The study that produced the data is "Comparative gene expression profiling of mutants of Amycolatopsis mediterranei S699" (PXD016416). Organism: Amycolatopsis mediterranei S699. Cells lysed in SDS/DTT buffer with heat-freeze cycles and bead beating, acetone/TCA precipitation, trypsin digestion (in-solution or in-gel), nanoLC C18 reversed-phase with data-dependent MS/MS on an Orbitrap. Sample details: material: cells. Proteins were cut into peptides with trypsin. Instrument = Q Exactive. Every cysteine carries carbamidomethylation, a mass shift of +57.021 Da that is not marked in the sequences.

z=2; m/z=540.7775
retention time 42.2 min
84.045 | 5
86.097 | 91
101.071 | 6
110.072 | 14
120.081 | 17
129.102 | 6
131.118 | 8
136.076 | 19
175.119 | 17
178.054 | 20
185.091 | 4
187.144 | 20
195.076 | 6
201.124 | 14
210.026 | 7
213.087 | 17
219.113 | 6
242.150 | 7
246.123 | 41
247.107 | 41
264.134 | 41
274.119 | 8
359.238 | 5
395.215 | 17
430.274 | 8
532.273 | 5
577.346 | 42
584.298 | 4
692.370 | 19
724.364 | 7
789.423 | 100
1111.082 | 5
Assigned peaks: [(175.119, "y1"), (359.238, "y3"), (430.274, "y4"), (577.346, "y5"), (692.370, "y6"), (789.423, "y7"), (395.215, "y7²⁺"), (274.119, "b2-H2O"), (101.071, "a1"), (264.134, "a2"), (185.091, "int(PD-CO)"), (213.087, "int(PD)"), (219.113, "int(FA)"), (84.045, "Imm-Q-NH3"), (86.097, "Imm-L/I"), (120.081, "Imm-F"), (136.076, "Imm-Y")]
Proposed sequence: QYPDFAALR
Confidence: high, 99%
Bond coverage: 6 of 8 | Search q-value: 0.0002 | Organism: Amycolatopsis mediterranei | Precursor neutral mass: 1079.540 Da | Order not fixed by the main ion series: Q1-Y2, A7-L8